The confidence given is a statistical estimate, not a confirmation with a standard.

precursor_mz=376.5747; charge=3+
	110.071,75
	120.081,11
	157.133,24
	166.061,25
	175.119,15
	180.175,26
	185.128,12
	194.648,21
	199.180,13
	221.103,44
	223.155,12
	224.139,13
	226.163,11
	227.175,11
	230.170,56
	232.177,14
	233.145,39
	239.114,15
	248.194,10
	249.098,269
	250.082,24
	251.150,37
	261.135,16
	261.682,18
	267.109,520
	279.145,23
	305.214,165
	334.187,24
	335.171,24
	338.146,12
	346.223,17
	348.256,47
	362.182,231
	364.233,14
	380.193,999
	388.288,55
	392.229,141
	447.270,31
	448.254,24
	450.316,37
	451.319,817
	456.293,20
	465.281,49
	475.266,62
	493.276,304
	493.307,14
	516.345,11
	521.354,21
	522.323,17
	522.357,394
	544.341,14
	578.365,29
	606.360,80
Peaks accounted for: b(3) = 380.19, y(1) = 451.32, b(2) = 267.11, y(2) = 522.36, b(4) = 493.28, b(2)-H2O = 249.10, b(3)-H2O = 362.18, whole tag = 305.21, b(5) = 606.36, Imm-H = 110.07, b(4)-H2O = 475.27, a(4) = 465.28, internal-HL = 251.15, a(5) = 578.37, internal-LA-CO = 157.13, y(2)++ = 261.68, a(2) = 239.11, internal-HLL = 364.23, internal-LL-CO = 199.18, internal-HL-CO = 223.16, internal-LA = 185.13, internal-LL = 227.18, y(1)++ = 226.16
Interpretation: EHLLLAK[TMTpro]
Match confidence: 95%
Formula: C46[13C]7H91N11[15N]2O13
Monoisotopic mass: 1126.7035 Da
Precursor mass error: -1.1 ppm
Matched intensity: 83%
Backbone bonds with an ion: 5 of 6
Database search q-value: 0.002
Measured neutral mass: 1126.702 Da
Order taken from the database: E1-H2

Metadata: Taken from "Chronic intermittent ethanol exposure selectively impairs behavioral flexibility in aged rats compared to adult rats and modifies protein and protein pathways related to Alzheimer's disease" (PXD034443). Sample: Rattus norvegicus. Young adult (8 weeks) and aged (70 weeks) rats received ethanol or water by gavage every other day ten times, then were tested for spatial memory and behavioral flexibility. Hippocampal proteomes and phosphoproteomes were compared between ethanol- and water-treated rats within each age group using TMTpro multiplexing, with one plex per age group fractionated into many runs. Sample details: material: hippocampus; time: young adult (8 weeks old at start); extract: phosphopeptide enrichment; tmt mix: ethanol gavage and water gavage rats; fraction: 10. Enzyme: trypsin. Instrument for these spectra: Q Exactive HF.